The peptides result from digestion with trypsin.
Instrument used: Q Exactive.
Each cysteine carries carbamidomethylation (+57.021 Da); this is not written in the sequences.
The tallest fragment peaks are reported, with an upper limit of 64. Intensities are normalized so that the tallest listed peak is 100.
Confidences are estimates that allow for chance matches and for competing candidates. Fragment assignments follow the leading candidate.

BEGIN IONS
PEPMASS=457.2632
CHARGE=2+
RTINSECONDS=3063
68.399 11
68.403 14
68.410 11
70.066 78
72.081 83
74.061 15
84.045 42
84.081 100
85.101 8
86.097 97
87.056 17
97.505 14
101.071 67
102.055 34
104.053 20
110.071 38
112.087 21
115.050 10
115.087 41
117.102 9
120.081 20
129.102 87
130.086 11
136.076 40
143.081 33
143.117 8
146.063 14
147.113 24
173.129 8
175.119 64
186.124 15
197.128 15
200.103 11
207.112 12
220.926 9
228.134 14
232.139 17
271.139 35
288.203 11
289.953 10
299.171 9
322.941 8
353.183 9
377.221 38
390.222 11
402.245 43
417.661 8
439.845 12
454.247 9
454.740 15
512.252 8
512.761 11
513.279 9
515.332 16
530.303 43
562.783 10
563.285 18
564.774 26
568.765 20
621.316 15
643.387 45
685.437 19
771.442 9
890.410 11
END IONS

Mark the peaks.
84.045 immonium Q-NH3
86.097 immonium L/I
101.071 immonium Q
112.087 immonium R-NH3
115.087 a2
143.081 b2
175.119 y1
228.134 internal-GLG
232.139 y2
271.139 b3
299.171 internal-LQG
402.245 y4
513.279 y5-NH3
530.303 y5
643.387 y6
771.442 y7

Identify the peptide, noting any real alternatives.
AAQLQGLGR (confidence 0.99)

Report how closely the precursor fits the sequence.
Taking 457.2643 as the calculated m/z, the error equals -2.5 ppm.

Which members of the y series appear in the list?
y1, y2, y4, y5, y6 and y7.